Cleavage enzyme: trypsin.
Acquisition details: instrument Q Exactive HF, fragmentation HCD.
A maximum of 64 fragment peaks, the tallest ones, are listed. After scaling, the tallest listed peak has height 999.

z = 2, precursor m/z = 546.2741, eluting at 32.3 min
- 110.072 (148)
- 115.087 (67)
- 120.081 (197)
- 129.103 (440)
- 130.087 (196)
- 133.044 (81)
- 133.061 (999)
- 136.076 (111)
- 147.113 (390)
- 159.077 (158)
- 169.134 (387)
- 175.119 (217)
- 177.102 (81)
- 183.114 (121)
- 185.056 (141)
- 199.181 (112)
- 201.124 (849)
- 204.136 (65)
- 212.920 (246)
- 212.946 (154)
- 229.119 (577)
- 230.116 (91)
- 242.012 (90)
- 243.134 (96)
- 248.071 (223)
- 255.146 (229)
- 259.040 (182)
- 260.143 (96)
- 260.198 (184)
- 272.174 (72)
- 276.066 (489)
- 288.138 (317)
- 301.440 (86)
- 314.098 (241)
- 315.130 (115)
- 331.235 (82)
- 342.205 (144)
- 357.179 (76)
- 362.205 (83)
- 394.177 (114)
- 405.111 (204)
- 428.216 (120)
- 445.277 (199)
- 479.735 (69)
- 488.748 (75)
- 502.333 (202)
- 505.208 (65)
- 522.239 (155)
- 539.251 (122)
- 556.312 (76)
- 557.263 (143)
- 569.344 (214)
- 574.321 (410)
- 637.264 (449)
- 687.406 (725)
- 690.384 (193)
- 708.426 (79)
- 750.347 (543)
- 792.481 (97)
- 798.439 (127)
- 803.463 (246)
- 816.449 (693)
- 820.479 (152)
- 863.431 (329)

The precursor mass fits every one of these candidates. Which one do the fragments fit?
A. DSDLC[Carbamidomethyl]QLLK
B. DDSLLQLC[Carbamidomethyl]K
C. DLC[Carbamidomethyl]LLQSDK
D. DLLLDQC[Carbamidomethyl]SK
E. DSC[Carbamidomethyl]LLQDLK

Option D. Ion types: b and y; matched: 2 for A, 1 for B, 3 for C, 8 for D and 2 for E.

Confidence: confident
Explained peaks: 129.10 = y1-H2O, 130.09 = y1-NH3, 133.04 = C(cam) immonium, 147.11 = y1, 201.12 = a2, 229.12 = b2, 342.21 = b3, 357.18 = int. LDQ, 394.18 = y3, 505.21 = y4-NH3, 522.24 = y4, 637.26 = y5, 750.35 = y6, 863.43 = y7